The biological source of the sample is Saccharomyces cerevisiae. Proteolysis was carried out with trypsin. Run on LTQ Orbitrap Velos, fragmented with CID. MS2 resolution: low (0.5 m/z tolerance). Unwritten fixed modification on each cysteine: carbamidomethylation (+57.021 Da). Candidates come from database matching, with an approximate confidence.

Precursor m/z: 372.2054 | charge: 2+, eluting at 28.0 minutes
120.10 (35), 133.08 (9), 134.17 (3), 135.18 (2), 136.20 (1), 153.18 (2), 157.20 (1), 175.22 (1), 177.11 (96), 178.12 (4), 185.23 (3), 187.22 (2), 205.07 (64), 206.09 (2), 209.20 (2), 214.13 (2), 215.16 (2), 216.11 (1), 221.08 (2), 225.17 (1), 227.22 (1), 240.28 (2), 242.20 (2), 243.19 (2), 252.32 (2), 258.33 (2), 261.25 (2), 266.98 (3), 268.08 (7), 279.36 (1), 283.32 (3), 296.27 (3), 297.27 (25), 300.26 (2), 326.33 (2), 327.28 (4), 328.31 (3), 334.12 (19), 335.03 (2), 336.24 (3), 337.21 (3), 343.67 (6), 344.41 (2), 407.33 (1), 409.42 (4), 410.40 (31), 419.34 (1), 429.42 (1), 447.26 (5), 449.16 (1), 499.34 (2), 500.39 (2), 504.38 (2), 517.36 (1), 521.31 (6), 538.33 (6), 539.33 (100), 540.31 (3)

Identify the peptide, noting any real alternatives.
GFELGSK[Label:13C(6)] - 99%

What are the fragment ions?
y2 240.28
y3 297.27
y4 410.40
y5 539.33
y6^2 343.67
b2 205.07
b3 334.12
b4 447.26
y5-H2O 521.31
a2 177.11
Imm-F 120.10
y5 M+1 540.31

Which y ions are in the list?
y2, y3, y4, y5 and y6.

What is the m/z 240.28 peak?
It is y2 at m/z 240.28: the last 2 residues (SK), charge 1+.

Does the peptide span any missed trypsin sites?
It has none.

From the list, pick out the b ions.
b2, b3 and b4.